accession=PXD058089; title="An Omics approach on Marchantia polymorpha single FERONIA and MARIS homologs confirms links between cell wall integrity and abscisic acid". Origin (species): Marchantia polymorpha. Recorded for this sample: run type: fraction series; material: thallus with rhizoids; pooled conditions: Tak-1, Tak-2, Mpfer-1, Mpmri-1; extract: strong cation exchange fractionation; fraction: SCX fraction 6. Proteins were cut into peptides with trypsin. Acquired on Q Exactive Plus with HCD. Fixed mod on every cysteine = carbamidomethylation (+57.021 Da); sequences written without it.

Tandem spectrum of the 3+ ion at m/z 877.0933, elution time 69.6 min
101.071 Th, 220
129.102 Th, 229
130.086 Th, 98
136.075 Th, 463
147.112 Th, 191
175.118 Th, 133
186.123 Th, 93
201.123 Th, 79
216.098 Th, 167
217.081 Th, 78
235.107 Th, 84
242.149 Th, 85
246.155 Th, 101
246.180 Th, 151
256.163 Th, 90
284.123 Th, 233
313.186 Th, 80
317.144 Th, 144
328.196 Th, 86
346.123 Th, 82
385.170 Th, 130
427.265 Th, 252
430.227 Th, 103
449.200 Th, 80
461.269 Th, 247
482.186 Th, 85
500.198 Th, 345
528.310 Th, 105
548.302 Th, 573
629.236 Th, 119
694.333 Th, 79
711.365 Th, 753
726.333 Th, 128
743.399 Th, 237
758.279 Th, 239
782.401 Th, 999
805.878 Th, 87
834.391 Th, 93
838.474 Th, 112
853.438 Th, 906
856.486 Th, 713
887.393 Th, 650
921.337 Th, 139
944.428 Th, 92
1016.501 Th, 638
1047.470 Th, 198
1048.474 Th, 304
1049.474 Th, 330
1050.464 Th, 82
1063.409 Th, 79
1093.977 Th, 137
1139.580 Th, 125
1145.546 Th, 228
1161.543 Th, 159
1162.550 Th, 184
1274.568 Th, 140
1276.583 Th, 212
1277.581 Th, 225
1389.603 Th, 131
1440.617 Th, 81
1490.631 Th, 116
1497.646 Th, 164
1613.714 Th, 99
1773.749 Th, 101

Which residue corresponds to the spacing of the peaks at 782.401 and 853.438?
It works out to 71.037, which fits alanine (A) (residue mass 71.037).

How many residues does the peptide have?
25 residues in total.

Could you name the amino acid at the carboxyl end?
K = lysine.

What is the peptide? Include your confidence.
GKAAVTSQLPGETDEEYAAYSSQVK
Confidence in the match: 99%
Not ruled out: n/a

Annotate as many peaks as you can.
Imm-Q = 101.071; y(1)-H2O = 129.102; y(1)-NH3 = 130.086; Imm-Y = 136.075; y(1) = 147.112; b(2) = 186.123; int(VT) = 201.123; int(SQ) = 216.098; int(TD) = 217.081; int(YA) = 235.107; int(QL) = 242.149; y(2) = 246.180; int(PGE) = 284.123; int(TSQ) = 317.144; b(4) = 328.196; int(ETD) = 346.123; int(PGET) = 385.170; b(5) = 427.265; int(TSQL) = 430.227; y(4) = 461.269; int(PGETD) = 500.198; b(6) = 528.310; y(5) = 548.302; int(PGETDE) = 629.236; y(6)-NH3 = 694.333; y(6) = 711.365; b(8) = 743.399; y(7) = 782.401; b(9)-H2O = 838.474; y(8) = 853.438; b(9) = 856.486; y(16)²⁺ = 887.393; y(9) = 1016.501; y(10) = 1145.546; y(12) = 1389.603